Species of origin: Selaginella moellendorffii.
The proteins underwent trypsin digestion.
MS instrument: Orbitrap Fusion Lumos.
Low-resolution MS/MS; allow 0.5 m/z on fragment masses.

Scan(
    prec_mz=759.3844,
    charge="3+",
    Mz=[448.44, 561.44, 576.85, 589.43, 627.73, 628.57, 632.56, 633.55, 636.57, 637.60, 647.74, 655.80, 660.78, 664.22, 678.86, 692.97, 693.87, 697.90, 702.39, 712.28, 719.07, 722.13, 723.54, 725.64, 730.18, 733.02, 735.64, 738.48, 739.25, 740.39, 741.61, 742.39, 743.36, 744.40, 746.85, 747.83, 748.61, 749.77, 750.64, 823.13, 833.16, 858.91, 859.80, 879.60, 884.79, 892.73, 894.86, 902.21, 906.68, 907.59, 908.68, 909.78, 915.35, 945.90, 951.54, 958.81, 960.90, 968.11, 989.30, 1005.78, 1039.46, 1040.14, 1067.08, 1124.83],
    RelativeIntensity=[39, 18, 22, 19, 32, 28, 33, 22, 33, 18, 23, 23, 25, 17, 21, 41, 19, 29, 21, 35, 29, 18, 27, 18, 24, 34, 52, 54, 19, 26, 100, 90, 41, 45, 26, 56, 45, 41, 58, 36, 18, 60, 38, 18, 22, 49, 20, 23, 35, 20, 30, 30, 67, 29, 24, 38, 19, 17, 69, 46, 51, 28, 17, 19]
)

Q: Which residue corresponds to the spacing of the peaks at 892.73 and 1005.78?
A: The gap equals 113.05 and corresponds to leucine or isoleucine (L/I), which has a residue mass of 113.08.

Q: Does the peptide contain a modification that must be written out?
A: Yes, namely oxidation on M11.

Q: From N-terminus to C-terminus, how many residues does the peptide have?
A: The peptide is 20 residues long.

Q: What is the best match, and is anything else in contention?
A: AQSTHPPYLEM(ox)IMEAISTLK
Match confidence: high, 95%

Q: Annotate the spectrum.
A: 448.44 [y4] | 561.44 [y5] | 632.56 [y6] | 892.73 [y8] | 1005.78 [y9] | 576.85 [y10^2+] | 697.90 [y12^2+] | 1039.46 [y18^2+] | 1124.83 [b10] | 636.57 [b11^2+] | 692.97 [b12^2+] | 823.13 [b14^2+] | 915.35 [b16^2+] | 958.81 [b17^2+] | 702.39 [b7-17]

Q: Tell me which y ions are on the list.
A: y4, y5, y6, y8, y9, y10, y12 and y18.

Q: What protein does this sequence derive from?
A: H15 domain-containing protein (SELMODRAFT_440806, D8REI4), residues 99 to 118 (not unique: other genes encoding it, 1).

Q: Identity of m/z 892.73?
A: m/z 892.73 is y8: the last 8 residues (MEAISTLK), charge 1+.

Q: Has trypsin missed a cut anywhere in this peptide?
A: None.